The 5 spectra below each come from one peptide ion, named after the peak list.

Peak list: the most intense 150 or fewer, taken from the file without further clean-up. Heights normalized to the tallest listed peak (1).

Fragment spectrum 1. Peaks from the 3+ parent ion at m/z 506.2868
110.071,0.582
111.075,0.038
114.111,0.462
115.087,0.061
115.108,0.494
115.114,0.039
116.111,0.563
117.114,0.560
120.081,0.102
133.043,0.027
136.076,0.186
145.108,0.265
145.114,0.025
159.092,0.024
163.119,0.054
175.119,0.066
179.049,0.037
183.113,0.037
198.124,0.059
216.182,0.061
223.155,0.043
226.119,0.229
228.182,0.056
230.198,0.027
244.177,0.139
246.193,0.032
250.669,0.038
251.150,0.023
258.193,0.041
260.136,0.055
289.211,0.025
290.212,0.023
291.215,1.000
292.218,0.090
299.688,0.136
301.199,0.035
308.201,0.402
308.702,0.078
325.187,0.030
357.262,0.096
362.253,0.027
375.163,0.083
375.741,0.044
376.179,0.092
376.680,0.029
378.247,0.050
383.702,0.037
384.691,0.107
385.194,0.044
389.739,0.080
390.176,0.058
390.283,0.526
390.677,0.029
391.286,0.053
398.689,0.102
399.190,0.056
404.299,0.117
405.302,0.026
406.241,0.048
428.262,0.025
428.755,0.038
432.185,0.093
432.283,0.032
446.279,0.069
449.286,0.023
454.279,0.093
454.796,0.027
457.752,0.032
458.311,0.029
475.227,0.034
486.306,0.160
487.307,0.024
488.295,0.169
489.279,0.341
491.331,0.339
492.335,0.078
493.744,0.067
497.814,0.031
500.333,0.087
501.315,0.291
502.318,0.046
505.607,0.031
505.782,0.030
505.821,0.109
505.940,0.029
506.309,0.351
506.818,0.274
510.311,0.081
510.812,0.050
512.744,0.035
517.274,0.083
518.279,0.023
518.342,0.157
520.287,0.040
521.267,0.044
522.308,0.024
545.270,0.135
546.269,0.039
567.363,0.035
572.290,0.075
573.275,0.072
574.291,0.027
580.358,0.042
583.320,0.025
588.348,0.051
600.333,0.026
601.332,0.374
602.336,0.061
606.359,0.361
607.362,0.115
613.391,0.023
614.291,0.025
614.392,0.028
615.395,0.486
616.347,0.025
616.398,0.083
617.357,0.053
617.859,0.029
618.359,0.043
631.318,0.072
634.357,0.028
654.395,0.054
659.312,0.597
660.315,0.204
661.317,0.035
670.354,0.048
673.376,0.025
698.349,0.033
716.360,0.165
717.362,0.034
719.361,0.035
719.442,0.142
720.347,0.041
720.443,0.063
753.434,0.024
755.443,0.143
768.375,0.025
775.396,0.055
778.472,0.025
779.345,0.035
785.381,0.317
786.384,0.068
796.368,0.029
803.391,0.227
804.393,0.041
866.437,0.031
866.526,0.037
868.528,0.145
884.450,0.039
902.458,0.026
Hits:
1) (itraq4)-VLEDN(deam)SVPQVK(itraq4), 99%
Calculated monoisotopic mass: 1515.8388 Da
Precursor mass error: -0.2 ppm
Explained intensity: 50%
Source protein: Pyruvate dehydrogenase E1 component subunit beta, mitochondrial (Pdhb, Q9D051)
Protein's organism: Mus musculus
Labelled peaks:
- reporter ion, 114.11
- reporter ion, 115.11
- reporter ion, 115.11
- reporter ion, 116.11
- reporter ion, 117.11
- tag ion, 145.11
- int PQ-CO, 198.12
- a(1), 216.18
- int PQ, 226.12
- b(1), 244.18
- y(1), 291.22
- y(1) 13C, 292.22
- y(4)-NH3(2+), 299.69
- y(4)(2+), 308.20
- y(4)(2+) 13C, 308.70
- int VPQ, 325.19
- b(2), 357.26
- y(2), 390.28
- y(2) 13C, 391.29
- int N(deam)SVP, 399.19
- a(3), 458.31
- b(3), 486.31
- b(3) 13C, 487.31
- y(3)-H2O, 500.33
- y(3)-NH3, 501.32
- y(3)-NH3 13C, 502.32
- y(3), 518.34
- y(9)-NH3(2+), 572.29
- b(4)-H2O, 583.32
- b(4), 601.33
- b(4) 13C, 602.34
- y(4), 615.40
- y(4) 13C, 616.40
- b(5)-H2O, 698.35
- b(5), 716.36
- b(5) 13C, 717.36
- a(6), 775.40
- b(6)-H2O, 785.38
- b(6)-H2O 13C, 786.38
- b(6), 803.39
- b(6) 13C, 804.39
- b(7)-H2O, 884.45
- b(7), 902.46

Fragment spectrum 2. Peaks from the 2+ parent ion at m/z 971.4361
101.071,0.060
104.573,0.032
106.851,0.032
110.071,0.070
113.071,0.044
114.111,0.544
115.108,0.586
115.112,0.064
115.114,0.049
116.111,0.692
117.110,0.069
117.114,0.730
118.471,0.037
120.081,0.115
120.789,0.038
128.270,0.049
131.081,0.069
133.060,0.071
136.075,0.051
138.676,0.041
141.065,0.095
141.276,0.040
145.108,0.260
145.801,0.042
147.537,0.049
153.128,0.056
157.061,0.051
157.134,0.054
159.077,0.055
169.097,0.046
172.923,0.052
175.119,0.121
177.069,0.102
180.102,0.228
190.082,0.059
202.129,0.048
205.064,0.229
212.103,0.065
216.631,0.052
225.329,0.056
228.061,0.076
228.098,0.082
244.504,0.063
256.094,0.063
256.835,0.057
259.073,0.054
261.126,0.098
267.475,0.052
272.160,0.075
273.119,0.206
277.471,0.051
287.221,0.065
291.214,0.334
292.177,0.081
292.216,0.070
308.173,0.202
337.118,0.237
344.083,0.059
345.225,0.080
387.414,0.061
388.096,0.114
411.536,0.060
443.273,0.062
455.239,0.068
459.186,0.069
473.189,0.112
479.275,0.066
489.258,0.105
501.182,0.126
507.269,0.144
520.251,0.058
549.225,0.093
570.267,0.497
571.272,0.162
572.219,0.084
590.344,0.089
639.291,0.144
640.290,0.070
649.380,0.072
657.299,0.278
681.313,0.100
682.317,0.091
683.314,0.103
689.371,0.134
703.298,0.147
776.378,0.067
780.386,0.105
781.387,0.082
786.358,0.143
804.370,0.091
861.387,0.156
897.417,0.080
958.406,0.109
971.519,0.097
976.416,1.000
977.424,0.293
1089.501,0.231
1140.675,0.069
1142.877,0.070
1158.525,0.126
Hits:
1) (itraq4)-YFDSFGDLSSASAIM(ox)GN, 99%
Calculated monoisotopic mass: 1940.8584 Da
Precursor mass error: -0.4 ppm
Explained intensity: 57%
Labelled peaks:
- reporter ion, 114.11
- reporter ion, 115.11
- reporter ion, 115.11
- reporter ion, 115.11
- reporter ion, 116.11
- reporter ion, 117.11
- reporter ion, 117.11
- Imm-F, 120.08
- y(1), 133.06
- Imm-Y, 136.08
- tag ion, 145.11
- y(2), 190.08
- int SAI, 272.16
- y(3)-CH4SO, 273.12
- b(1), 308.17
- y(3), 337.12
- b(2), 455.24
- b(3), 570.27
- b(3) 13C, 571.27
- b(4)-H2O, 639.29
- b(4)-H2O 13C, 640.29
- b(4), 657.30
- a(5), 776.38
- b(5)-H2O, 786.36
- b(5), 804.37
- b(6), 861.39
- b(7)-H2O, 958.41
- b(7), 976.42
- b(7) 13C, 977.42
- b(8), 1089.50
- b(9)-H2O, 1158.53

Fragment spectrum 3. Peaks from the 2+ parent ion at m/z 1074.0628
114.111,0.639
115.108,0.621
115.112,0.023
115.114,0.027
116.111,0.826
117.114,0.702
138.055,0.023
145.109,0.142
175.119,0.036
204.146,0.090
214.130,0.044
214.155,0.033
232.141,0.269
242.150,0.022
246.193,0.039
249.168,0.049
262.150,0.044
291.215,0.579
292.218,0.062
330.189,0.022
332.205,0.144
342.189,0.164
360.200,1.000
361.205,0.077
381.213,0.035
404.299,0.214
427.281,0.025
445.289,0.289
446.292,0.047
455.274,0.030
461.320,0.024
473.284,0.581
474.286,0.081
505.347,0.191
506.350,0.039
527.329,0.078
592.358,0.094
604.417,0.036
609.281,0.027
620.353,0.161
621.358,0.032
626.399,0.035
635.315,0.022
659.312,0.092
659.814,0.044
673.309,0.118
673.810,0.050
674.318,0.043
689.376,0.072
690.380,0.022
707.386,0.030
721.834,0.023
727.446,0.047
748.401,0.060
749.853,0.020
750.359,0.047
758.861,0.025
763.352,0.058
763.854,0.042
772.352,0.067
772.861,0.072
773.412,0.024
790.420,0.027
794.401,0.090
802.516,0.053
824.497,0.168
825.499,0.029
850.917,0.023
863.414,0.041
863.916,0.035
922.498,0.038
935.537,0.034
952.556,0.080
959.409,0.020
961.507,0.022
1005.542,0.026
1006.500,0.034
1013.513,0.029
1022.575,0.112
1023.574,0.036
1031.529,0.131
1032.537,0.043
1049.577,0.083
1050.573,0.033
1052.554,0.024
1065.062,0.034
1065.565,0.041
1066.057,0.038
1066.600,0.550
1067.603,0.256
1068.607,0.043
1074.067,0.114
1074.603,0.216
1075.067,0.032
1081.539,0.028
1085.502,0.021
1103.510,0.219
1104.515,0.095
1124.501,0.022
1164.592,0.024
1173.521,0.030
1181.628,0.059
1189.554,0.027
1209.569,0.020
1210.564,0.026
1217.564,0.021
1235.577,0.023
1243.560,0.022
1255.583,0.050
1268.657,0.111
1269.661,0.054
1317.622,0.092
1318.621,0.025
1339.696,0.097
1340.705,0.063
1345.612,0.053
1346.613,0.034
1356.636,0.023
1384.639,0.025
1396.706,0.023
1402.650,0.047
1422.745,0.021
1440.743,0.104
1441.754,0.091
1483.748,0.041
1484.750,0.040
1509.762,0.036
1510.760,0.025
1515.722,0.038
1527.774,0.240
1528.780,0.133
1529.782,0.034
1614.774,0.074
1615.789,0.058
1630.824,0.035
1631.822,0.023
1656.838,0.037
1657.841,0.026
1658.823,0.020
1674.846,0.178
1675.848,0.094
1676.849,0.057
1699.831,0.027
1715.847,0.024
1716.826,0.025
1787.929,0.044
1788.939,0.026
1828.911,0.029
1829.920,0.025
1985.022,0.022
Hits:
1) (itraq4)-SQIFSTASDNQPTVTIK(itraq4), carrying a sodium ion in place of a proton (+21.982 Da) at an undetermined site, 90%
Source protein: Endoplasmic reticulum chaperone BiP (Hspa5, P20029)
Protein's organism: Mus musculus
Labelled peaks:
- reporter ion, 114.11
- reporter ion, 115.11
- reporter ion, 115.11
- reporter ion, 115.11
- reporter ion, 116.11
- reporter ion, 117.11
- tag ion, 145.11
- a(1), 204.15
- int QI-CO, 214.16
- b(1), 232.14
- int QI, 242.15
- y(1), 291.22
- y(1) 13C, 292.22
- a(2), 332.21
- b(2)-H2O, 342.19
- b(2), 360.20
- b(2) 13C, 361.21
- y(2), 404.30
- a(3), 445.29
- a(3) 13C, 446.29
- b(3)-H2O, 455.27
- b(3), 473.28
- b(3) 13C, 474.29
- y(3), 505.35
- y(3) 13C, 506.35
- a(4), 592.36
- y(4), 604.42
- b(4), 620.35
- b(4) 13C, 621.36
- b(5)-H2O, 689.38
- b(5)-H2O 13C, 690.38
- b(5), 707.39
- b(6)-H2O, 790.42
- y(6), 802.52
- precursor-H2O(2+), 1065.06
- precursor-H2O(2+) 13C, 1065.57
- precursor(2+), 1074.07
- b(9)-H2O, 1085.50
- b(9), 1103.51
- b(9) 13C, 1104.52
- y(9)-NH3, 1164.59
- y(9), 1181.63
- a(10), 1189.55
- b(10), 1217.56
- y(10), 1268.66
- y(10) 13C, 1269.66
- a(11), 1317.62
- a(11) 13C, 1318.62
- y(11), 1339.70
- y(11) 13C, 1340.71
- b(11), 1345.61
- b(11) 13C, 1346.61
- y(12)-H2O, 1422.75
- y(12), 1440.74
- y(12) 13C, 1441.75
- y(13)-H2O, 1509.76
- y(13)-H2O 13C, 1510.76
- y(13), 1527.77
- y(13) 13C, 1528.78
- y(13) 13C2, 1529.78
- y(14)-H2O, 1656.84
- y(14)-H2O 13C, 1657.84
- y(14), 1674.85
- y(14) 13C, 1675.85
- y(14) 13C2, 1676.85
- y(15), 1787.93
- y(15) 13C, 1788.94

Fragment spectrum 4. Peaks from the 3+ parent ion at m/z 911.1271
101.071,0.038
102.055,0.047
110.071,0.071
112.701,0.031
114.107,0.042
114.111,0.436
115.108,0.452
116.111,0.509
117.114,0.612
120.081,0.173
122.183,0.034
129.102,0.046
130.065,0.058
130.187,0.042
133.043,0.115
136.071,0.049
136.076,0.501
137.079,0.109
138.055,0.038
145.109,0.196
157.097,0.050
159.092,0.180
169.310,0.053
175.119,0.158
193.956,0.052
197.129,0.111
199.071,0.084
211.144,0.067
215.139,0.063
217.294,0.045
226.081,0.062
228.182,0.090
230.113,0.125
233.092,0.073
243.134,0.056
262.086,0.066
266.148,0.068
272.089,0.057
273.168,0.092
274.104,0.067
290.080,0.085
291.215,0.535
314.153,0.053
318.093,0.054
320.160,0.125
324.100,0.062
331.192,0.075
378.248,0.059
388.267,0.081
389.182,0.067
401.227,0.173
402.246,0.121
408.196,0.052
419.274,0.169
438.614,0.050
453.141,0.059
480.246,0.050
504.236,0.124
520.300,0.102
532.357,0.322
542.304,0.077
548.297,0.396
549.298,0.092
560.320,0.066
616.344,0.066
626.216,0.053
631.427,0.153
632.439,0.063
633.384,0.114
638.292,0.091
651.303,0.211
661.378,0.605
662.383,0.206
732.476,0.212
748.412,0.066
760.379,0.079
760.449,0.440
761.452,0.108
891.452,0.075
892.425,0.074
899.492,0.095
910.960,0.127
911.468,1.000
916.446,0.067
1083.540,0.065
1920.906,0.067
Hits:
1) (itraq4)-QQFLVYC(cam)EIDGSGN(deam)GWTVLQK(itraq4), 85%
2) (itraq4)-QQFLVYC(cam)EIDGSGNGWTVLQK(itraq4) selected as M+1, 5%
Either deamidation, or the instrument picked a heavier isotope.
Calculated monoisotopic mass: 2730.3567 Da
Precursor mass error: +1.0 ppm
Explained intensity: 63%
Source protein: Fibrinogen gamma chain (Fgg, Q8VCM7)
Protein's organism: Mus musculus
Labelled peaks under the best match:
- Imm-Q, 101.07
- Imm-E, 102.06
- reporter ion, 114.11
- reporter ion, 114.11
- reporter ion, 115.11
- reporter ion, 116.11
- reporter ion, 117.11
- Imm-F, 120.08
- Imm-C(cam), 133.04
- Imm-Y, 136.08
- Imm-Y 13C, 137.08
- tag ion, 145.11
- Imm-W, 159.09
- int EI-CO, 215.14
- int EI, 243.13
- int C(cam)E-CO, 262.09
- b(1), 273.17
- int C(cam)E, 290.08
- y(1), 291.22
- int YC(cam), 324.10
- b(2), 401.23
- y(2)-NH3, 402.25
- y(2), 419.27
- int YC(cam)E, 453.14
- a(3), 520.30
- y(3), 532.36
- b(3), 548.30
- b(3) 13C, 549.30
- y(4), 631.43
- a(4), 633.38
- b(4), 661.38
- b(4) 13C, 662.38
- y(5), 732.48
- b(5), 760.45
- b(5) 13C, 761.45
- b(7), 1083.54

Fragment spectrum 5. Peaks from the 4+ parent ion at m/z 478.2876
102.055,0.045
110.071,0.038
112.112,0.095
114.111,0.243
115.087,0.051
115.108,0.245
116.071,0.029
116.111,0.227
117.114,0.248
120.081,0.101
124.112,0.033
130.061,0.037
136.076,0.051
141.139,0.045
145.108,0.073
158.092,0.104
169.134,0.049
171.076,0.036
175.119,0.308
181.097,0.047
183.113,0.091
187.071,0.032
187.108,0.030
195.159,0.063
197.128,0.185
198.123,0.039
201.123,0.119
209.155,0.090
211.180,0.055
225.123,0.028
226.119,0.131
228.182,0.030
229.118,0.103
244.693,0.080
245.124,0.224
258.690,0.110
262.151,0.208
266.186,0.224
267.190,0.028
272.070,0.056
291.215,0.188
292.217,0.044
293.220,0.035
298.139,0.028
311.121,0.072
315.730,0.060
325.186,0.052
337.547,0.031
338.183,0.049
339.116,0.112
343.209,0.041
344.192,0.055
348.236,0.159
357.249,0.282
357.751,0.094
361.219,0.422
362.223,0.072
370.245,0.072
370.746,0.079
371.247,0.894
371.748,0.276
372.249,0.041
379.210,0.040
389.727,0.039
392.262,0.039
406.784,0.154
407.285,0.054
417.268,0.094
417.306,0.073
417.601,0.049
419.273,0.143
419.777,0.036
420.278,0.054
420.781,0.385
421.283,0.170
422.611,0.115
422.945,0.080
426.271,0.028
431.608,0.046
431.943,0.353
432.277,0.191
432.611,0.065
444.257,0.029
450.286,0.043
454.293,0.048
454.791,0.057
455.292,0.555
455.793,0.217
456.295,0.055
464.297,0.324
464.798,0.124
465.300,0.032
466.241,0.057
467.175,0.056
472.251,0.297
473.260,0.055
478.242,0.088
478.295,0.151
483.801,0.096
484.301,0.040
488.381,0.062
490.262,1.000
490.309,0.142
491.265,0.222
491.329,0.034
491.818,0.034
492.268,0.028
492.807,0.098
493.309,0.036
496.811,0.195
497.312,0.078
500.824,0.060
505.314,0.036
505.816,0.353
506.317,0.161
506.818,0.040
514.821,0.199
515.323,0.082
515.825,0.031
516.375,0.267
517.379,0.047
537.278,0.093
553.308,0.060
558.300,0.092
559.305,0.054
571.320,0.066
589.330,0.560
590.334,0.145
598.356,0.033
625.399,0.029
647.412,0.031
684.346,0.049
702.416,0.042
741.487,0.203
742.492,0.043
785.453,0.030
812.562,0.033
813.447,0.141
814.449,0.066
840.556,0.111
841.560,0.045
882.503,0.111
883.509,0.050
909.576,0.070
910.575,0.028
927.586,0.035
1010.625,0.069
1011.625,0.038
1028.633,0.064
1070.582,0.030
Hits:
1) (itraq4)-K(itraq4)VPQVSTPT(-h2o)LVEVSR, 85%
Calculated monoisotopic mass: 1909.1240 Da
Precursor mass error: -1.4 ppm
Explained intensity: 64%
Labelled peaks:
- Imm-E, 102.06
- reporter ion, 114.11
- reporter ion, 115.11
- reporter ion, 116.11
- reporter ion, 117.11
- tag ion, 145.11
- y(1)-NH3, 158.09
- int VP-CO, 169.13
- y(1), 175.12
- int PT(-h2o), 181.10
- int VS, 187.11
- int VP, 197.13
- int PQ-CO, 198.12
- int VE-CO, 201.12
- b(1)(2+), 209.16
- int PQ, 226.12
- int VE, 229.12
- y(2)-NH3, 245.12
- b(2)(2+), 258.69
- y(2), 262.15
- y(12)(4+), 325.19
- y(3)-H2O, 343.21
- y(3)-NH3, 344.19
- y(3), 361.22
- y(3) 13C, 362.22
- b(4)(2+), 371.25
- b(4)(2+) 13C, 371.75
- b(4)(2+) 13C2, 372.25
- b(1), 417.31
- b(5)(2+), 420.78
- b(5)(2+) 13C, 421.28
- b(6)-H2O(2+), 455.29
- b(6)-H2O(2+) 13C, 455.79
- b(6)-H2O(2+) 13C2, 456.30
- b(6)(2+), 464.30
- b(6)(2+) 13C, 464.80
- b(6)(2+) 13C2, 465.30
- y(4)-H2O, 472.25
- a(2), 488.38
- y(4), 490.26
- y(4) 13C, 491.27
- y(4) 13C2, 492.27
- b(7)-H2O(2+), 505.82
- b(7)-H2O(2+) 13C, 506.32
- b(7)-H2O(2+) 13C2, 506.82
- b(7)(2+), 514.82
- b(7)(2+) 13C, 515.32
- b(7)(2+) 13C2, 515.83
- b(2), 516.38
- b(2) 13C, 517.38
- y(5)-H2O, 571.32
- y(5), 589.33
- y(5) 13C, 590.33
- y(6), 702.42
- b(4), 741.49
- b(4) 13C, 742.49
- y(7), 785.45
- a(5), 812.56
- b(5), 840.56
- b(5) 13C, 841.56
- y(8), 882.50
- y(8) 13C, 883.51
- b(6)-H2O, 909.58
- b(6)-H2O 13C, 910.58
- b(6), 927.59
- b(7)-H2O, 1010.63
- b(7)-H2O 13C, 1011.63
- b(7), 1028.63
- y(10), 1070.58

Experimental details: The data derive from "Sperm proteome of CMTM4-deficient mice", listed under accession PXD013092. Organism of origin: Mus musculus. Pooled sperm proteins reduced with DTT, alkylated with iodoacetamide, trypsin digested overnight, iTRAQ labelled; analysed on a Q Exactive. The sample: material: sperm; itraq mix: Cmtm4 knockout and wild type. Protein digestion was performed with trypsin. Note that the instrument was Q Exactive.